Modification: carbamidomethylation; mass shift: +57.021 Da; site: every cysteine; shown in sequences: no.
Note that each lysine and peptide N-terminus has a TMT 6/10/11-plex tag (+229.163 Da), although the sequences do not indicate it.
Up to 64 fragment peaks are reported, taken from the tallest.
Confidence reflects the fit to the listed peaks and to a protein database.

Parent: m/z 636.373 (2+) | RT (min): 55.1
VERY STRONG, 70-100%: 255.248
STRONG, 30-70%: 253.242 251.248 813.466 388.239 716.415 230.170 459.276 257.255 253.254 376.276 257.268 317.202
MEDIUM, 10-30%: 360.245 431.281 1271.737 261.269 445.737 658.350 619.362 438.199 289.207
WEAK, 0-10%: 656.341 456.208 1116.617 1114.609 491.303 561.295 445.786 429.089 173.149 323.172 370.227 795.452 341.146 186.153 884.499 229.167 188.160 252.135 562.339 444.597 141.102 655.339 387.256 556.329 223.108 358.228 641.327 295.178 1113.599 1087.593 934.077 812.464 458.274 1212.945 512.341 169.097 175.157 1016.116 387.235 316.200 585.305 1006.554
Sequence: SAAPPGADK 99%
Modified residues: only the fixed ones | Matched intensity: 50% | Source protein: Ribosomal protein S10 (A0A3Q2FWB5) | Species: Cyprinodon variegatus
Annotated peaks:
230.170 → whole tag
252.135 → int(PPG)
289.207 → a1
317.202 → b1
323.172 → int(APPG)
341.146 → int(PGAD)
360.245 → a2
370.227 → b2-18
376.276 → y1
388.239 → b2
431.281 → a3
438.199 → int(PPGAD)
459.276 → b3
491.303 → y2
556.329 → b4
562.339 → y3
619.362 → y4
716.415 → y5
795.452 → y6-18
813.466 → y6
884.499 → y7
1271.737 → precursor

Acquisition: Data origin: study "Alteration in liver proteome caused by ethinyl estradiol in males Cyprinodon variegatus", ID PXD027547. Sample from Cyprinodon variegatus. Enzyme used for proteolysis: trypsin. Tandem mass spectra were obtained on LTQ Orbitrap Elite.